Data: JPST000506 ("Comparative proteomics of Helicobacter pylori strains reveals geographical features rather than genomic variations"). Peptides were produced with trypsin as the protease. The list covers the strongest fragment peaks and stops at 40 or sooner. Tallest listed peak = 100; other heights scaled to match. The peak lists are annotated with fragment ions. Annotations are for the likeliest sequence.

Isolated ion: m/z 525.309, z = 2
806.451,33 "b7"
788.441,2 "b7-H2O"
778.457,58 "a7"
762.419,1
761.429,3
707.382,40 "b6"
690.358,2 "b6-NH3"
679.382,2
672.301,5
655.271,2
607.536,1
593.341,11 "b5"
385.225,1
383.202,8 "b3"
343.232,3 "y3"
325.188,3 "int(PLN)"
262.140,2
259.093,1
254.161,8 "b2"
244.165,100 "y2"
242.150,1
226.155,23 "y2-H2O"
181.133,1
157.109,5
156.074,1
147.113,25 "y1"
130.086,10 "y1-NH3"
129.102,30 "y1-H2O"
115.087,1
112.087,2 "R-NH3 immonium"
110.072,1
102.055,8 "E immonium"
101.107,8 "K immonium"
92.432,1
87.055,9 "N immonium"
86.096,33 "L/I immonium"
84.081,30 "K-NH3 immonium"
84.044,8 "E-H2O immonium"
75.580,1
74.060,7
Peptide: RPEPLNVPK (prob. 99%)
Elemental formula: C47H80N14O13
Monoisotopic mass: 1048.6029 Da
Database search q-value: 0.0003
Protein match: Proline--tRNA ligase (proS, P56124)
Location: 241-249
Protein's organism: Helicobacter pylori
Neutral mass: 1048.603 Da
Residues whose order the peaks leave open: R1-P2, P4-L5